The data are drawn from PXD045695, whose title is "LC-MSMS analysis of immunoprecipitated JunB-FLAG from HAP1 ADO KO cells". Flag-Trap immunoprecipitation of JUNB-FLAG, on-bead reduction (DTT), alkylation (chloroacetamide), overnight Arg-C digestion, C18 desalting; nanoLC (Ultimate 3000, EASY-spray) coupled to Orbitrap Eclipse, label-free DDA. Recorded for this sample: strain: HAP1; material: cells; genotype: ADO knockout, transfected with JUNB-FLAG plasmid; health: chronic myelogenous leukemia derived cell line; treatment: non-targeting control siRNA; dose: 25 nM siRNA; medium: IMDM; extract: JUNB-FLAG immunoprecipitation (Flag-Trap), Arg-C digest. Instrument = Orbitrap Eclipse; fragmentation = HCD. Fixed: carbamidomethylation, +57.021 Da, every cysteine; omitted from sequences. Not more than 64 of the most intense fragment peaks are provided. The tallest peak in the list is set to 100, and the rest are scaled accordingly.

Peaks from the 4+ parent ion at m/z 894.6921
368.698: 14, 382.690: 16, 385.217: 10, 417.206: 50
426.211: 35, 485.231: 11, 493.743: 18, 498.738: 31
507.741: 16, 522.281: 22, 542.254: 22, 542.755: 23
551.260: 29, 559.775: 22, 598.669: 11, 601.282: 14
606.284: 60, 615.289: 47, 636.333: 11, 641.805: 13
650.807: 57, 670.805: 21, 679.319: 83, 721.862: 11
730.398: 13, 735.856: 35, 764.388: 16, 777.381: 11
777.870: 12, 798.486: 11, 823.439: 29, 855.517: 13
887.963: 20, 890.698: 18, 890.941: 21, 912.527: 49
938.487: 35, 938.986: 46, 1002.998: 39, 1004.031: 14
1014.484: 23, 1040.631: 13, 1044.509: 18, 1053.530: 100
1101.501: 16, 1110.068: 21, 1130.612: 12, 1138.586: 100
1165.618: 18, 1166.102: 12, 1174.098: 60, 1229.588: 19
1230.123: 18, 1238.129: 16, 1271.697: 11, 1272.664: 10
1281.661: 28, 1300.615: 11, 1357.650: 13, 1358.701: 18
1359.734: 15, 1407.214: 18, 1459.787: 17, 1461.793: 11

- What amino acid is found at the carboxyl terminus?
  Arginine [R].

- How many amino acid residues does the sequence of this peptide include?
  33 amino acid residues.

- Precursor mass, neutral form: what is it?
  3574.739 Da = 4 × (m/z − 1.00728).

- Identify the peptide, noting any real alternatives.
  * RVEHNQSYSQAGITETEWTSGSSKGGPLQALTR | 99%

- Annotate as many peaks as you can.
  1053.530 (y20++); 1138.586 (y22++); 679.319 (b12++); 606.284 (b10-H2O++); 1174.098 (y23++); 650.807 (b11++); 417.206 (b7-H2O++); 912.527 (y9); 615.289 (b10++); 938.986 (y18++ 13C); 1002.998 (y19++); 938.487 (y18++); 426.211 (b7++); 735.856 (b13++); 498.738 (b8-H2O++); 823.439 (y16++); 551.260 (b9++); 1281.661 (y25++); 1014.484 (b8); 542.755 (b9-H2O++ 13C); 542.254 (b9-H2O++); 522.281 (b4); 670.805 (b12-NH3++); 1110.068 (y21++); 887.963 (y17++); 1229.588 (b10); 1044.509 (y20-H2O++); 1459.787 (y15); 1238.129 (y24++); 1101.501 (b9); 764.388 (b6); 507.741 (b8++); 382.690 (b6++); 601.282 (b16+++); 641.805 (b11-H2O++); 730.398 (y15++); 1357.650 (b12); 1040.631 (y10); 855.517 (y8); 777.870 (b14-NH3++); 1271.697 (y13); 1300.615 (b11); 777.381 (b14-H2O++); 636.333 (b5); 798.486 (y7); 385.217 (b3)

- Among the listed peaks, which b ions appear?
  b3, b4, b5, b6, b7, b8, b9, b10, b11, b12, b13 and b16.

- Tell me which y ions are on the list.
  y7, y8, y9, y10, y13, y15, y16, y17, y18, y19, y20, y21, y22, y23, y24 and y25.

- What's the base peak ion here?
  m/z 1053.530 is y20++: the last 20 residues (TETEWTSGSSKGGPLQALTR), charge 2+.